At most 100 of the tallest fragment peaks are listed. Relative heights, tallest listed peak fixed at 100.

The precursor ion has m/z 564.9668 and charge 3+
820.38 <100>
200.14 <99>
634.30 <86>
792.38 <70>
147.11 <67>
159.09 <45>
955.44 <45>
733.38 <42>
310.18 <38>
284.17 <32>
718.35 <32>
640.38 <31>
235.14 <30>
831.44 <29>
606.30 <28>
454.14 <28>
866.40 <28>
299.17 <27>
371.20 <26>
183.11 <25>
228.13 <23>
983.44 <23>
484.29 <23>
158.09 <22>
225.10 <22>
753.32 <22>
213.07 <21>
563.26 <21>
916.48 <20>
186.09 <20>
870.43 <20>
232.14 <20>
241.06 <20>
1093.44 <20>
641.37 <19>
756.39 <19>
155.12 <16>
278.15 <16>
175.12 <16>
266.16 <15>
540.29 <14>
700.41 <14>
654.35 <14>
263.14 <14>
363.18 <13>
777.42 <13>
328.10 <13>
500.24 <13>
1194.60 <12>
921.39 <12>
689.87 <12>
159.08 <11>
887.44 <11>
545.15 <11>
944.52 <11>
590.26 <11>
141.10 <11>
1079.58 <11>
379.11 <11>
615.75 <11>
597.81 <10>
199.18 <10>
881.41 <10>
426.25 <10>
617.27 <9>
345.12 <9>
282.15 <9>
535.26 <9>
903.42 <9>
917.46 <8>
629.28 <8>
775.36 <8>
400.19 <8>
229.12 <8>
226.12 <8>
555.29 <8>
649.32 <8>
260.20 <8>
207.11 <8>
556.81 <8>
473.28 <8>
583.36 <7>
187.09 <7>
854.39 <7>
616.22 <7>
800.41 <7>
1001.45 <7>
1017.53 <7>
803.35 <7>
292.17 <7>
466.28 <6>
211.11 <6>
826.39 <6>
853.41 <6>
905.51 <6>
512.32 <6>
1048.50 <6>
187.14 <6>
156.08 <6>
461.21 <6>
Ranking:
* NISALDSSKKEELMK [confident]
Bond coverage: 10 of 14; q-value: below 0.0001; Protein: Phospholipase, patatin family (HMPREF0397_1968, D5RFI3); Position in protein: 313-327; Protein's organism: Fusobacterium nucleatum; Observed mass: 1691.879 Da; Residues whose order the peaks leave open: N1-I2, E11-L13
Peak annotations: y1 = 147.11 | a2 = 200.14 | b2-NH3 = 211.11 | b2 = 228.13 | y2 = 278.15 | y9(2+) = 540.29 | y10(2+) = 597.81 | y5 = 649.32 | y11(2+) = 654.35 | y12(2+) = 689.87 | y13(2+) = 733.38 | y6 = 777.42 | y7 = 905.51 | b9 = 916.48 | y9 = 1079.58 | y10 = 1194.60
Probable second peptide in the scan: RENYAWYK, charge 2, m/z 565.28; its peaks: y2 = 310.18 | b3 = 400.19 | b4 = 563.26 | b5 = 634.30 | b6 = 820.38 | b7 = 983.44

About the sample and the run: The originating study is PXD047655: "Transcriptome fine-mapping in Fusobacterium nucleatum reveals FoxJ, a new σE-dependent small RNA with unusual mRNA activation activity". The sample originates from Fusobacterium nucleatum subsp. nucleatum ATCC 23726. Conditions of this sample: strain: ATCC 23726; material: cells; genome: NZ_CP028109.1. The proteins were cleaved with trypsin. MS/MS on Orbitrap Fusion, fragmentation by HCD.